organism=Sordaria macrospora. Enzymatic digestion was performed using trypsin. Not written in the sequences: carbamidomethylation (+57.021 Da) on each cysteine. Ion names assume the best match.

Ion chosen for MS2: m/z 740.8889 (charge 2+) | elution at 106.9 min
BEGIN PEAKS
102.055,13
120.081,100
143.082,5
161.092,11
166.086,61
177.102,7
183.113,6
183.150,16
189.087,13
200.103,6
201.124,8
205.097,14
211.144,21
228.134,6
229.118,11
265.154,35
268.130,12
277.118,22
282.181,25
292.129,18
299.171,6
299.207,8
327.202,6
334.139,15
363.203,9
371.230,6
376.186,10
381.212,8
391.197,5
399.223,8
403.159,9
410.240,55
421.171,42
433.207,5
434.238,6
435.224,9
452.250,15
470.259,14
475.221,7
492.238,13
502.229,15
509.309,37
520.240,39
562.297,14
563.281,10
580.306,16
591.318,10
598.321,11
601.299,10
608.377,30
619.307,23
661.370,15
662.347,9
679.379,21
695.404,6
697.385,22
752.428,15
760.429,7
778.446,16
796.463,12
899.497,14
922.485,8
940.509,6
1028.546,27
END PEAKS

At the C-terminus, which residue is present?
F (phenylalanine).

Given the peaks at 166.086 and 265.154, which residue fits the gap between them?
The spacing comes out at 99.068. That corresponds to valine (V), residue mass 99.068.

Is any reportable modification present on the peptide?
No, none.

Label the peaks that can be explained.
  102.055 immonium E
  120.081 immonium F
  161.092 a2
  166.086 y1
  189.087 b2
  265.154 y2
  268.130 b3-H2O
  282.181 int PLA
  292.129 int SGF
  299.171 int AQV
  327.202 int QVV
  334.139 int GFE
  371.230 a4
  376.186 y3-H2O
  381.212 b4-H2O
  391.197 int VSGF
  399.223 b4
  410.240 int PLAQ
  421.171 int SGFE
  433.207 int GFEV
  452.250 b5-H2O
  470.259 b5
  509.309 int PLAQV
  580.306 b6-H2O
  598.321 b6
  608.377 int PLAQVV
  679.379 b7-H2O
  697.385 b7
  778.446 b8-H2O
  796.463 b8
  922.485 b10-H2O
  940.509 b10

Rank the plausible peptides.
STPLAQVVSGFEVF (prob. 99%)

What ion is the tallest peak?
The peak at m/z 120.081 is assigned to immonium F, which represents the immonium ion of phenylalanine.